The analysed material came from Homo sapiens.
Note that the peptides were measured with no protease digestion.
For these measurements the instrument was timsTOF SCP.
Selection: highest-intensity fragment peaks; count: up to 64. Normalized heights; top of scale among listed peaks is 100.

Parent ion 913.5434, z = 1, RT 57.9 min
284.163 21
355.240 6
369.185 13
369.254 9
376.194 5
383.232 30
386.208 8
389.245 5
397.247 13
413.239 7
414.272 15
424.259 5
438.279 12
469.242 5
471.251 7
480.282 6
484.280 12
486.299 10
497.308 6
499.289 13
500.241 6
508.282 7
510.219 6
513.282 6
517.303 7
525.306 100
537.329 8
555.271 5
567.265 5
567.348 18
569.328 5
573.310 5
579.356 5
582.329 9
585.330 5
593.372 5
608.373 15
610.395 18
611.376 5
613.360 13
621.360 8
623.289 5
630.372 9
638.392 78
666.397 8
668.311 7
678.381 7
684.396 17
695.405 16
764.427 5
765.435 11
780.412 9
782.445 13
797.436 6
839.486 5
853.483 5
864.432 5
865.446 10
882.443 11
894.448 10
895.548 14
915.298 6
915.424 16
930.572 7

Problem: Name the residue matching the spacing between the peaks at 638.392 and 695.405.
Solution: gap=57.013; residue=glycine (G); residue mass=57.021

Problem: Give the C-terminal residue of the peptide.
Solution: Leucine or isoleucine, L/I.

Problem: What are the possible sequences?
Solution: SPVLQIGSL
Confidence: high

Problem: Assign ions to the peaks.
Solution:
- b3, 284.16
- internal-LQI, 355.24
- a4, 369.25
- internal-QIGS, 386.21
- y4, 389.25
- b4, 397.25
- internal-PVLQ, 438.28
- a5, 497.31
- y5-H2O, 499.29
- b5-NH3, 508.28
- y5, 517.30
- b5, 525.31
- internal-PVLQIG, 608.37
- a6, 610.40
- y6-NH3, 613.36
- b6-NH3, 621.36
- b6, 638.39
- b7-NH3, 678.38
- b7, 695.41
- b8-H2O, 764.43
- b8, 782.45

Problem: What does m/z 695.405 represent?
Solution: Peak m/z 695.405 -> b7: the first 7 residues (SPVLQIG), charge 1+.